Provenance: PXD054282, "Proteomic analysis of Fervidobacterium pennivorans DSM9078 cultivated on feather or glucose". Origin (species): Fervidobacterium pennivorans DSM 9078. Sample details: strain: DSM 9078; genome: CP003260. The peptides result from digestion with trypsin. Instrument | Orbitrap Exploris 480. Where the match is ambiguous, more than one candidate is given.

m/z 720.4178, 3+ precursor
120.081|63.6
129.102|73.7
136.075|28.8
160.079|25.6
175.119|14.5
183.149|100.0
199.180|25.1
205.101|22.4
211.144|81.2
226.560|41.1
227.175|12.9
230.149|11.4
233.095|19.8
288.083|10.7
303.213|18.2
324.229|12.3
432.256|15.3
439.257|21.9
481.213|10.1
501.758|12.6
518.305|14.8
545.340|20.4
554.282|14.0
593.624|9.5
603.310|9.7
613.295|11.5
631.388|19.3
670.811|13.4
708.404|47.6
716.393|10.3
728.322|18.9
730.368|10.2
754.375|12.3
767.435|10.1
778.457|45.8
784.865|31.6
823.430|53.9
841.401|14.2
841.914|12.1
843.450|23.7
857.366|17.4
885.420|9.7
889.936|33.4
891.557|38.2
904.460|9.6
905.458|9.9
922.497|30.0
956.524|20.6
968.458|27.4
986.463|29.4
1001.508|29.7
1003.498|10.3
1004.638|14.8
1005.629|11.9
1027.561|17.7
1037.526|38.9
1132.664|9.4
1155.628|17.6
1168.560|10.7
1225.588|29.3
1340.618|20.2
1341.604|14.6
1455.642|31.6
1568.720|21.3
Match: KLTEEEILAQILFLTNKR
Probability correct: 99%
Alternative assignments: -
Matched intensity: 21%
Cleavages seen: 11 of 17
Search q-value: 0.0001
Protein's organism: Fervidobacterium pennivorans
Precursor neutral mass: 2158.232 Da
Assigned peaks: {"120.081": "F immonium", "175.119": "y1", "303.213": "y2", "518.305": "y4", "631.388": "y5", "730.368": "b6", "778.457": "y6", "843.450": "b7", "891.557": "y7", "956.524": "b8", "1004.638": "y8", "1027.561": "b9", "1132.664": "y9", "1155.628": "b10"}